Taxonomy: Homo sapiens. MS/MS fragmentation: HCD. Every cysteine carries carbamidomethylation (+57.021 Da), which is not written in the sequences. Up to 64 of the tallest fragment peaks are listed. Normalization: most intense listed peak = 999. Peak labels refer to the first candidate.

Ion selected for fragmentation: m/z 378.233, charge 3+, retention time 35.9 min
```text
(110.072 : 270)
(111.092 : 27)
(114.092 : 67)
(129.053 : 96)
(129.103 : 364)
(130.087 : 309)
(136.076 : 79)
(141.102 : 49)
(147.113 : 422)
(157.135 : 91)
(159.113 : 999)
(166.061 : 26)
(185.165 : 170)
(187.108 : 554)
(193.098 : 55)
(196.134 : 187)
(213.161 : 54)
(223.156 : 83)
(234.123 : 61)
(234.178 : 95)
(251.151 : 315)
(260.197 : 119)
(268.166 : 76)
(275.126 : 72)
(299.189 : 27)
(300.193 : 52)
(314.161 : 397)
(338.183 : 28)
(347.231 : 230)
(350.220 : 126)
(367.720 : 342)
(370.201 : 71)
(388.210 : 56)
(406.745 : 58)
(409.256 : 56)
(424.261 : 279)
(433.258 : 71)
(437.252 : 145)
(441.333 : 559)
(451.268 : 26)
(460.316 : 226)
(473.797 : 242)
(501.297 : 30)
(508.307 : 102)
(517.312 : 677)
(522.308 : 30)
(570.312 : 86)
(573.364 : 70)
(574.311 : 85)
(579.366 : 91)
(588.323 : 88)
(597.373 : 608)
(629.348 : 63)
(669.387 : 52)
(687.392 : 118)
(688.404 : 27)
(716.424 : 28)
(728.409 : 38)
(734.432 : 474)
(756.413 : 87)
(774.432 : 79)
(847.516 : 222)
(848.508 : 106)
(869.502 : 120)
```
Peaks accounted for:
147.11	y1
260.20	y2
347.23	y3
460.32	y4
597.37	y5
299.19	y5^2
734.43	y6
367.72	y6^2
847.52	y7
424.26	y7^2
473.80	y8^2
517.31	y9^2
187.11	b2
437.25	b8^2
129.10	y1-18
130.09	y1-17
579.37	y5-18
716.42	y6-18
508.31	y9-18^2
268.17	b3-18
159.11	a2
185.17	VL-28 internal
213.16	VL internal
223.16	LH-28 internal
251.15	LH internal
275.13	HH internal
300.19	SVL internal
338.18	HLS internal
350.22	VLH internal
388.21	LHH internal
451.27	HLSI internal
501.30	LHHL internal
110.07	imm. H
Call: VSVLHHLSIK (prob. 99%)
Mods: none; Chemical formula: C52H89N15O13; Backbone bonds with an ion: 9 of 9; Source protein: Liprin-beta-1 (PPFIBP1, Q86W92); Observed mass: 1131.677 Da